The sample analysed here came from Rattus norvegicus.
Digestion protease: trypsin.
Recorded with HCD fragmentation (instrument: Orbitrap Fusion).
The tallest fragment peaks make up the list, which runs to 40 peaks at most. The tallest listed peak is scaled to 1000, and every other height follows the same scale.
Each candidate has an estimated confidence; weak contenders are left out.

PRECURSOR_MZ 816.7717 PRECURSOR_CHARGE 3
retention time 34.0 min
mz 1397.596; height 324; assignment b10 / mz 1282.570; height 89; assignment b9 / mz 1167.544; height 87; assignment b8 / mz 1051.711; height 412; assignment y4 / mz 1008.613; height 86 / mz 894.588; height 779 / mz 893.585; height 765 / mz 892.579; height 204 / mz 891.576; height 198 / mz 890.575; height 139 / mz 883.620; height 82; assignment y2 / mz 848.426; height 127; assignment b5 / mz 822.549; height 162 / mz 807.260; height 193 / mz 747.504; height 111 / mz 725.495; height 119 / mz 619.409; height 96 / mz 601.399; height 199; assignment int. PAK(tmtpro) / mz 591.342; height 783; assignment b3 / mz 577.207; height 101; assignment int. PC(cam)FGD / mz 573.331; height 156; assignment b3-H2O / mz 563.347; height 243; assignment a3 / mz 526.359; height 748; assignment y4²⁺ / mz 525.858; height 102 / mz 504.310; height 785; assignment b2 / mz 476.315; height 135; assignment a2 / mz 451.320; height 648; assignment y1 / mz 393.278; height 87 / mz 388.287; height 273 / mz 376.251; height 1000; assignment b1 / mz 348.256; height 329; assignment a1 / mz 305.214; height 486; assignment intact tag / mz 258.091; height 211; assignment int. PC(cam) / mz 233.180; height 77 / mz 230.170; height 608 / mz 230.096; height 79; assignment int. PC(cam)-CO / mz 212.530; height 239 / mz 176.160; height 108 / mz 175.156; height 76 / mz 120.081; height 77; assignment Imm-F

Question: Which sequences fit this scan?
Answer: (tmtpro)-AQSPC(cam)FGDDDPAK(tmtpro)K(tmtpro)
Est. probability: 99%
Could also be: n/a

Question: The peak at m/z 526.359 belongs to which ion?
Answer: The signal at m/z 526.359 is annotated y4²⁺: the last 4 residues (PAKK), charge 2+.

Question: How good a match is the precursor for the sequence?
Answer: Error -0.2 ppm vs. calculated m/z 816.7718.

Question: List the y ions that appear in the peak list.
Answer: y1, y2 and y4.